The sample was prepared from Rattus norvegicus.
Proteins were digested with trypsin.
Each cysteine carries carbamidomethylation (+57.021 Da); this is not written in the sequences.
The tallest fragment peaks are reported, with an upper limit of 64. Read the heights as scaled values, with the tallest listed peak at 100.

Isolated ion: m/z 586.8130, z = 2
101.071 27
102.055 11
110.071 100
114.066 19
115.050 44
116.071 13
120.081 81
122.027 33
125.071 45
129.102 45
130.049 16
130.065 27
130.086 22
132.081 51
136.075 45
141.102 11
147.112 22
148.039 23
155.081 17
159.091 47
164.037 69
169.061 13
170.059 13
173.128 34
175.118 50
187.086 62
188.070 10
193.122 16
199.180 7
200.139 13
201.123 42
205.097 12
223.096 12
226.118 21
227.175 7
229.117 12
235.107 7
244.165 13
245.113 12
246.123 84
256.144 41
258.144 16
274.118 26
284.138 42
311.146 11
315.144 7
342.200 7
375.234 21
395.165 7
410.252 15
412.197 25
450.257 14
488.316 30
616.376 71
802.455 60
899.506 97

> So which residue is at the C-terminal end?
Arginine, i.e. R.

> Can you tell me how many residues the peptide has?
Residues: 9.

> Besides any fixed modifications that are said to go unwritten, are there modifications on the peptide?
Modifications to report: none.

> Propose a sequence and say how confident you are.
{"SWPWQISLR": "99%"}

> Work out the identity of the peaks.
- 101.071: imm. Q
- 159.091: imm. W
- 175.118: y_1
- 246.123: a_2
- 274.118: b_2
- 375.234: y_3
- 412.197: int PWQ
- 450.257: y_7^2
- 488.316: y_4
- 616.376: y_5
- 802.455: y_6
- 899.506: y_7